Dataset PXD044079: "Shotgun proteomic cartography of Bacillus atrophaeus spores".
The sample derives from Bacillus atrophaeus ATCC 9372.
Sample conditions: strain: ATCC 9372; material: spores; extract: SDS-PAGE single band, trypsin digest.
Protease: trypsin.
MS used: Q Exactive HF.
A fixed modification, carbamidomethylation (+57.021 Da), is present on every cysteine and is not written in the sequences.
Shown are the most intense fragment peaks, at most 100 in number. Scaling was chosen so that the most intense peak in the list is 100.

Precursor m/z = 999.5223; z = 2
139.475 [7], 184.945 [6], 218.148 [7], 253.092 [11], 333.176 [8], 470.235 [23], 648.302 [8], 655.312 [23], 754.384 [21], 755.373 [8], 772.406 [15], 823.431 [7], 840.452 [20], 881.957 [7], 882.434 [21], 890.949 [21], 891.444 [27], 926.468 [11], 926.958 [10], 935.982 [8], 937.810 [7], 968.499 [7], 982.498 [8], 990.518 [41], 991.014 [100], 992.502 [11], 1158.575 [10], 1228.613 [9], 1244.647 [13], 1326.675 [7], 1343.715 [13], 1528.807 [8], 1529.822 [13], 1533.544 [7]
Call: QIVDRLDQYIVGQHDAK (prob. 99%)
PTMs: none
Molecular formula: C87H140N26O28
Mass error: -1.5 ppm
Matched intensity: 82%
Taxon: Bacillus atrophaeus
Neutral mass: 1997.030 Da
Residues the ladder does not order: Q1-D7, Y9-I10, G12-Q13
Fragment annotation:
991.014: precursor-NH3 2+
990.518: precursor-H2O 2+
891.444: b15 2+ isotope
470.235: y4
655.312: y6
882.434: b15-NH3 2+
754.384: y7
890.949: b15 2+
840.452: b7
1343.715: b11
1244.647: b10
1529.822: b13 isotope
926.468: b16 2+
253.092: int HD
926.958: y16-NH3 2+
1158.575: y10
333.176: y3
1528.807: b13
1326.675: b11-NH3
823.431: b7-NH3
968.499: b8
881.957: b15-H2O 2+
218.148: y2